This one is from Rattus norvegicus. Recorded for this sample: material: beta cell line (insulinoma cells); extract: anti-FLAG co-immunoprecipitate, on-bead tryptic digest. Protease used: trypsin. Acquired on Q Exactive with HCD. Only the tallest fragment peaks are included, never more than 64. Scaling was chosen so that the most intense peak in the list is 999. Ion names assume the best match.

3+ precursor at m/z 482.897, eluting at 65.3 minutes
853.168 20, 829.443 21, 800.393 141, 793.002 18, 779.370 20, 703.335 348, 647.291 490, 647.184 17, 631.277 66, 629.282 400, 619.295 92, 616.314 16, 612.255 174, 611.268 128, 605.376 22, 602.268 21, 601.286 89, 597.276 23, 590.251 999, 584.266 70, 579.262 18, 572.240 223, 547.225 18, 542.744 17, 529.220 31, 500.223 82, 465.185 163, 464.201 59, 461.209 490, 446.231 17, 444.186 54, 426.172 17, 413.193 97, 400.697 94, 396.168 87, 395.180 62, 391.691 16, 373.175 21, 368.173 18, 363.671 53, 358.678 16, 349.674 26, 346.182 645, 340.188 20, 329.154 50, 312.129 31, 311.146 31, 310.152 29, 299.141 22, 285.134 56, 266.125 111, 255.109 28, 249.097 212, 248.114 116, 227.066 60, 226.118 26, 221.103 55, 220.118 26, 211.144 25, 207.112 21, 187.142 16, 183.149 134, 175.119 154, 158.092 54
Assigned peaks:
* 175.119 = y1 +R
* 346.182 = y3 +GN
* 461.209 = y4 +D
* 590.251 = y5 +E
* 703.335 = y6 +L
* 800.393 = y7 +P
* 400.697 = y7^2
* 266.125 = b2 +QH
* 413.193 = b3 +F
* 500.223 = b4 +S
* 647.291 = b5 +F
* 158.092 = y1-17
* 329.154 = y3-17
* 444.186 = y4-17
* 572.240 = y5-18
* 391.691 = y7-18^2
* 248.114 = b2-18
* 249.097 = b2-17
* 395.180 = b3-18
* 396.168 = b3-17
* 629.282 = b5-18
* 363.671 = b6-18^2
* 542.744 = b9-17^2
* 619.295 = a5
* 183.149 = int(PL-28)
* 211.144 = int(PL)
* 285.134 = int(HF)
* 340.188 = int(PLE)
Best match: QHFSFPLEDGNR
Confidence in the match: firm
Modified residues: none | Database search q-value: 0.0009 | Species: Rattus norvegicus | Order not fixed by the main ion series: Q1-H2, G10-N11